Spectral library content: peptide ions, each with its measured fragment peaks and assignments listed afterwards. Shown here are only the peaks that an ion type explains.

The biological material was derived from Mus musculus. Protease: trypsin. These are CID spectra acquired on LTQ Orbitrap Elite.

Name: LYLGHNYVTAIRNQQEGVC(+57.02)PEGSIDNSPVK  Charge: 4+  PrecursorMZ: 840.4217
343.236 4 [y3]
387.135 4 [C(+57.02)PE internal]
430.267 5 [y4]
544.309 4 [y5]
562.783 7 [y11-H2O++]
563.281 10 [y11-NH3++]
571.790 79 [y11++]
642.799 7 [y12-H2O++]
643.299 8 [y12-NH3++]
651.805 53 [y12++]
653.328 14 [b17+++]
659.338 28 [y6]
686.359 24 [b18+++]
701.390 7 [b12++]
739.704 24 [b19+++]
740.037 41 [b19+++ isotope]
772.421 13 [y7]
815.070 3 [b21+++]
815.404 5 [b21+++ isotope]
822.442 4 [b14++]
822.939 5 [b14++ isotope]
859.454 11 [y8]
863.092 4 [b23+++]
886.467 9 [b15++]
900.784 2 [b24+++]
901.118 5 [b24+++ isotope]
916.475 23 [y9]
950.990 12 [b16++]
977.145 5 [b26+++]
979.501 30 [b17++]
1006.152 7 [b27+++]
1006.483 15 [b27+++ isotope]
1020.029 2 [b18-H2O++]
1020.521 5 [b18-NH3++]
1029.034 100 [b18++]
1045.514 4 [y10]
1100.545 3 [b19-NH3++]
1109.054 76 [b19++]
1124.562 10 [y11-H2O]
1125.557 12 [y11-NH3]
1142.571 100 [y11]
1285.610 4 [b23-NH3++]
1302.598 12 [y12]
ID confidence: high

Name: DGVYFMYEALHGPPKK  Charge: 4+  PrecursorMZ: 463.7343
136.076 3 [imm Y]
173.056 2 [b2]
244.130 2 [a3]
254.114 4 [b3-H2O]
272.125 11 [b3]
283.145 2 [YF-CO internal]
293.114 1 [YE internal]
311.140 3 [YF internal]
380.546 22 [y10+++]
388.743 5 [y7++]
395.957 2 [y13++++]
417.178 4 [b4-H2O]
424.265 9 [y8++]
435.186 6 [b4]
473.250 18 [y12+++]
479.776 3 [y9-H2O++]
480.266 2 [y9-NH3++]
488.783 36 [y9++]
527.604 92 [y13+++]
527.938 100 [y13+++ isotope]
554.263 2 [a5]
560.627 12 [y14+++]
560.961 14 [y14+++ isotope]
564.243 3 [b5-H2O]
570.315 88 [y10++]
579.632 1 [y15+++]
579.966 2 [y15+++ isotope]
582.257 39 [b5]
617.975 1 [prec+++]
635.836 17 [y11++]
695.285 2 [b6-H2O]
709.371 2 [y12++]
713.298 19 [b6]
ID confidence: high